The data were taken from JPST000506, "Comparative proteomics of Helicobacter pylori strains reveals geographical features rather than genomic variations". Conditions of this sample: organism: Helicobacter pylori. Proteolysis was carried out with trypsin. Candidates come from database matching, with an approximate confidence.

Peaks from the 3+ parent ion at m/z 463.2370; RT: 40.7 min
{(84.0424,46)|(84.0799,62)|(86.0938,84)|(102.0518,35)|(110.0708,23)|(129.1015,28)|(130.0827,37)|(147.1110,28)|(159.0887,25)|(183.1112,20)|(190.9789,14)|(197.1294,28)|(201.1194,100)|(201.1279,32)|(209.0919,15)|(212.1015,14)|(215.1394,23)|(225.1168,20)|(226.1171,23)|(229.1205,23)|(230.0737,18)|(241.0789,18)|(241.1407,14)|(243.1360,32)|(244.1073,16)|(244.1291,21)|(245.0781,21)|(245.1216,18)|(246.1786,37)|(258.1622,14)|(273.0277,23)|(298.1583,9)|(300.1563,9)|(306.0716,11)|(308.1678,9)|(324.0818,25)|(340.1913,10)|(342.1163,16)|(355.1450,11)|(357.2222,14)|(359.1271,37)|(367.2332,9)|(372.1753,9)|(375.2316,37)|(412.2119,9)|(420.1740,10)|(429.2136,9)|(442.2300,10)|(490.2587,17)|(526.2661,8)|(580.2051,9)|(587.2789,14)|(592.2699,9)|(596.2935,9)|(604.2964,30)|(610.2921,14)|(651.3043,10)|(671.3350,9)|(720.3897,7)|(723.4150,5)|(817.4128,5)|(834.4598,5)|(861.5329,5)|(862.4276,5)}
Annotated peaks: 86.0938: immonium L/I; 84.0799: immonium K-NH3; 84.0424: immonium E-H2O; 359.1271: internal NDE; 246.1786: y2+; 375.2316: y3+; 130.0827: y1-NH3+; 102.0518: a1+; 243.1360: b2+; 604.2964: y5+; 129.1015: y1-H2O+; 147.1110: y1+; 215.1394: a2+; 225.1168: b2-H2O+; 490.2587: y4+; 587.2789: y5-NH3+; 357.2222: y3-H2O+; 300.1563: b3+; 671.3350: b6+; 372.1753: internal LEE
What it could be:
  ELGLEEINDEVK (prob. 0.99)
Modifications: none
Molecular formula: C59H98N14O24
Calculated monoisotopic mass: 1386.6878 Da
Intensity explained: 46%
Backbone bonds with an ion: 8 of 11
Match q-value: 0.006